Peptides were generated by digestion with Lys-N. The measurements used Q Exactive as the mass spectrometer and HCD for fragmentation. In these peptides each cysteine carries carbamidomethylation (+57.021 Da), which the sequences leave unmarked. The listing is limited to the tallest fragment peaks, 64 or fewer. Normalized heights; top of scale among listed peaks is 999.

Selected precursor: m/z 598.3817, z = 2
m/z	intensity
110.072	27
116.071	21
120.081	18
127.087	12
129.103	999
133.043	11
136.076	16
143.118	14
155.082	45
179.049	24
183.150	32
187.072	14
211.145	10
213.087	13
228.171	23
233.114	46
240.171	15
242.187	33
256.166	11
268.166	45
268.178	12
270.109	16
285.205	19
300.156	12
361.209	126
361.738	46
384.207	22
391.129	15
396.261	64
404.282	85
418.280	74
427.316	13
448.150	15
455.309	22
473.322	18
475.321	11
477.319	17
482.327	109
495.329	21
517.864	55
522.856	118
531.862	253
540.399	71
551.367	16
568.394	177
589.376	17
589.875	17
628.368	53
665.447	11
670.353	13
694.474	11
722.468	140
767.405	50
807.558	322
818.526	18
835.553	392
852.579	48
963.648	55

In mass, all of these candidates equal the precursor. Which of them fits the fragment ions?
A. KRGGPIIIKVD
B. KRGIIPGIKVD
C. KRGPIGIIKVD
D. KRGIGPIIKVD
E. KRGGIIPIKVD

Candidate B, KRGIIPGIKVD.

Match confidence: 99%
Labelled peaks:
PG-CO internal 127.087
PG internal 155.082
IP-CO internal 183.150
IP internal 211.145
KV internal 228.171
y2 233.114
IK internal 242.187
IPG internal 268.166
b2-NH3 268.178
b2 285.205
y3 361.209
b7++ 361.738
PGIK internal 396.261
b8++ 418.280
a4 427.316
b4 455.309
b9-H2O++ 473.322
b9++ 482.327
PGIKV internal 495.329
b10-H2O++ 522.856
b10++ 531.862
a5 540.399
b5-NH3 551.367
b5 568.394
parent-H2O++ 589.376
parent-H2O++ iso1 589.875
y6 628.368
b6 665.447
a7 694.474
b7 722.468
a8 807.558
b8-NH3 818.526
b8 835.553
b9 963.648